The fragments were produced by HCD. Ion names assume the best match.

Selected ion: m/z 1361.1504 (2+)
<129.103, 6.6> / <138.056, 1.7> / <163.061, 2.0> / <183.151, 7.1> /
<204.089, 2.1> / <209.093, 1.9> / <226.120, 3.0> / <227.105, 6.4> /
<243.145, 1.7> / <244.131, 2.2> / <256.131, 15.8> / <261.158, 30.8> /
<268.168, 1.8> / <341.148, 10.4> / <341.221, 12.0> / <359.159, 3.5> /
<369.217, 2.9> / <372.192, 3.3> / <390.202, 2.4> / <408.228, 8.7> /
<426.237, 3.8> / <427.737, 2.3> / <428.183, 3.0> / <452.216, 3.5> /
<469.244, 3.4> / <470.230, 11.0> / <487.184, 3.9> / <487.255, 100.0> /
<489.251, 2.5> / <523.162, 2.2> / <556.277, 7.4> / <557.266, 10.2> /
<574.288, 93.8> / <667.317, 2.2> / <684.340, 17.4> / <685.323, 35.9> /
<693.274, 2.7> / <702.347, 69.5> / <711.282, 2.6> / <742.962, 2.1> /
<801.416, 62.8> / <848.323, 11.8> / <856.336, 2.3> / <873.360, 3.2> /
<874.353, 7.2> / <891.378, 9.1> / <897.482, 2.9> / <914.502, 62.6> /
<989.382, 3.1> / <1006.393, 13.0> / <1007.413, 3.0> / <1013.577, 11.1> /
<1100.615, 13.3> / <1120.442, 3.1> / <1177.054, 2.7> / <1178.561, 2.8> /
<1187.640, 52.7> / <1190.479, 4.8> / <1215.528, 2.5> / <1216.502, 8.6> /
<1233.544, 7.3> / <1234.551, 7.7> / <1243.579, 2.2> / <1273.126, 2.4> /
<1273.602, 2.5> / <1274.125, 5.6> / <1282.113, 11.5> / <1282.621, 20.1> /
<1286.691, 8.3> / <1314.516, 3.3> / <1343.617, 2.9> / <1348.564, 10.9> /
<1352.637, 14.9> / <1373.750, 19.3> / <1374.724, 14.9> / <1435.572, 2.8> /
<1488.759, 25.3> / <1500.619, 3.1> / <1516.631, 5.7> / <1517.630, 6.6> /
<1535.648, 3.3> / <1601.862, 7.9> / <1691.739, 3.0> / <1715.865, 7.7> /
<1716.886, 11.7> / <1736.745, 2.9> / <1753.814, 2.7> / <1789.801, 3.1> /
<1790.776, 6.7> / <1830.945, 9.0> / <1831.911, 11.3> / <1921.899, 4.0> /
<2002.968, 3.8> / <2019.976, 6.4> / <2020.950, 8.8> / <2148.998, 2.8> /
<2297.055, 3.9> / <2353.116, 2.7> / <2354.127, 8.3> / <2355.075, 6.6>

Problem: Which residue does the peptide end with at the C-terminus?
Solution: Lysine (K)

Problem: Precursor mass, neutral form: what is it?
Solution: 2720.286 Da, calculated as (m/z − 1.00728) × 2.

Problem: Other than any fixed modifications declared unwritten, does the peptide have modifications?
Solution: Yes, it bears acetylation on the N-terminus and carbamidomethylation on C5.

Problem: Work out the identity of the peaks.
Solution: y1-H2O+ 129.103, internal-PE-H2O 209.093, internal-PE 227.105, y2-H2O+ 243.145, y2-NH3+ 244.131, y2+ 261.158, internal-PLG 268.168, internal-PEN 341.148, internal-LVQ 341.221, y3-H2O+ 372.192, y3+ 390.202, internal-SPEN 428.183, y4-H2O+ 469.244, y4-NH3+ 470.230, y4+ 487.255, y5-H2O+ 556.277, y5-NH3+ 557.266, y5+ 574.288, y6-H2O+ 684.340, y6-NH3+ 685.323, y6+ 702.347, b7-NH3+ 711.282, y7+ 801.416, b8-H2O+ 873.360, b8-NH3+ 874.353, b8+ 891.378, y8-NH3+ 897.482, y8+ 914.502, b9-NH3+ 989.382, b9+ 1006.393, y9+ 1013.577, y10+ 1100.615, b10+ 1120.442, y11+ 1187.640, b11-H2O+ 1215.528, b11-NH3+ 1216.502, b11+ 1233.544, b11+ isotope 1234.551, y12+ 1286.691, b12+ 1348.564, prec-NH3++ 1352.637, y13+ 1373.750, b13+ 1435.572, y14+ 1488.759, b14-H2O+ 1516.631, b14-NH3+ 1517.630, y15+ 1601.862, y16+ 1715.865, b17-H2O+ 1789.801, b17-NH3+ 1790.776, y17+ 1830.945, b19+ 2019.976, y21+ 2355.075

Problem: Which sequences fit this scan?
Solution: [Acetyl]-GPLGC[Carbamidomethyl]SNYDNLDSVSSVLVQSPENK
How sure: near certain, 99%

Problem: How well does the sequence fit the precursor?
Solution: theoretical_mz=1361.1372; error=+9.7 ppm.